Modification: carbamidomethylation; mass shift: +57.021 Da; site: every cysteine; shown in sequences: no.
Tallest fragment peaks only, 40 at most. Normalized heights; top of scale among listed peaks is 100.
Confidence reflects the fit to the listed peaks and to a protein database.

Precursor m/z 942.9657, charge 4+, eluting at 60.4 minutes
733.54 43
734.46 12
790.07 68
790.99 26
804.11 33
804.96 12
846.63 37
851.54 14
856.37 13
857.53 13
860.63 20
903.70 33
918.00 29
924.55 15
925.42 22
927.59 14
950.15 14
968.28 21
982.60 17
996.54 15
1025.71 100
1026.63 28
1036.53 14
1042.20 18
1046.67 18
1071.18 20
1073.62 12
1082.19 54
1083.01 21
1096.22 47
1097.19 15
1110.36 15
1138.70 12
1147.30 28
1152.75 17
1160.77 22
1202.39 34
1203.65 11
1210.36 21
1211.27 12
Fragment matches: 733.54: y14²⁺, 790.07: y15²⁺, 804.11: b14²⁺, 846.63: y16²⁺, 860.63: b15²⁺, 903.70: y17²⁺, 918.00: b16²⁺, 968.28: y18²⁺, 982.60: b17²⁺, 1025.71: y19²⁺, 1082.19: y20²⁺, 1096.22: b19²⁺, 1152.75: b20²⁺
Candidates:
1. VFVHGDDLDGFFQEIDENILPADFGGTLPKYDGK [0.90]
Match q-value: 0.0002
Protein match: Retinaldehyde-binding protein 1 (Rlbp1, A6JC48)
Protein positions: 266-299
Organism: Rattus norvegicus
Precursor neutral mass: 3767.834 Da
Residues whose order the peaks leave open: V1-E14, P21-K34

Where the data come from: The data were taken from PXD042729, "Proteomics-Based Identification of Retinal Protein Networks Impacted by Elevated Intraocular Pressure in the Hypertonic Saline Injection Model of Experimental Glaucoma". Biological source: Rattus norvegicus. Retinal protein extraction, reduction, alkylation and trypsin digestion; nanoLC on a 15 cm EASY-Spray PepMap C18 column with a 2 h gradient; data-dependent CID MS/MS on an LTQ Orbitrap Velos Pro; two technical repeats per sample. Digested with trypsin. Acquisition was done on LTQ Orbitrap Velos. Fragment tolerance: 0.5 m/z.